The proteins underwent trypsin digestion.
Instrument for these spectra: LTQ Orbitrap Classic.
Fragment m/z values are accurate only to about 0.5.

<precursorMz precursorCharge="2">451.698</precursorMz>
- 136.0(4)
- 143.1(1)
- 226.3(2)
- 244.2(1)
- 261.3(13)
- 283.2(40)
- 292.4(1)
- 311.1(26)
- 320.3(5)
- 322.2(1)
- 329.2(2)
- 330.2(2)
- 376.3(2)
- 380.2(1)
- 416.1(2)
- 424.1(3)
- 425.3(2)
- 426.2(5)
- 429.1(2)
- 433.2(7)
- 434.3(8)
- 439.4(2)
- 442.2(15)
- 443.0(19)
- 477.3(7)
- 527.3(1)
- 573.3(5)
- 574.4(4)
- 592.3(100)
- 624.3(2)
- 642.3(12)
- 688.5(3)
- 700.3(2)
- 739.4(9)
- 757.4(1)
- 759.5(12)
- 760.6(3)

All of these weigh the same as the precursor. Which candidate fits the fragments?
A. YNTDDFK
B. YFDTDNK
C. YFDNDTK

Option B. Matched fragment ions of the b and y series: 1 for A, 9 for B and 5 for C.

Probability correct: 99%
Fragment assignments:
261.3	y2
376.3	y3
477.3	y4
592.3	y5
739.4	y6
311.1	b2
426.2	b3
527.3	b4
642.3	b5
624.3	b5-H2O
283.2	a2
443.0	precursor-H2O++